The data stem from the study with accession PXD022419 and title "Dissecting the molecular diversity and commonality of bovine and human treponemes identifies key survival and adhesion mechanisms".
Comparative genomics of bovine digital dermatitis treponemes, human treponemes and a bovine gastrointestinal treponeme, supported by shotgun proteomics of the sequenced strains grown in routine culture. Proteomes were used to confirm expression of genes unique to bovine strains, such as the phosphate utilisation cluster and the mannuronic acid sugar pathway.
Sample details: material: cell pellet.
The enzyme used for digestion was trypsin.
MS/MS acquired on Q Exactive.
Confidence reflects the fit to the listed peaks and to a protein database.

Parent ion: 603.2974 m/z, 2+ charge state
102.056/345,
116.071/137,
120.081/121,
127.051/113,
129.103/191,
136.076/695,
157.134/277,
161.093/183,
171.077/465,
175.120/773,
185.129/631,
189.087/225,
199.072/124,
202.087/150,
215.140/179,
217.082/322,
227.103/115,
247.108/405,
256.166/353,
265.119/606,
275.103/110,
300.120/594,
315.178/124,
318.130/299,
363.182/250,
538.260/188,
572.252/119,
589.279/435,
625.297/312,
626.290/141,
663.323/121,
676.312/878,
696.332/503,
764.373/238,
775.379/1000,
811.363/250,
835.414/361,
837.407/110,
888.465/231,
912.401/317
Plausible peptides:
- TSEIVSPEMGR | 0.99
PTMs: none
Backbone bonds with an ion: 7 of 10
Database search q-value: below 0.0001
From protein: Flagellar M-ring protein FliF (HMPREF9195_02248, A0AA87TE27)
Protein positions: 372-382
Peak labels:
y1 175.120
y3 363.182
y5 589.279
y6 676.312
y7 775.379
y8 888.465
b2 189.087
b3 318.130
y5-NH3 572.252
b2-H2O 171.077
b3-H2O 300.120
a2 161.093
int(SE-H2O) 199.072
int(SE) 217.082
int(PE) 227.103
immonium E 102.056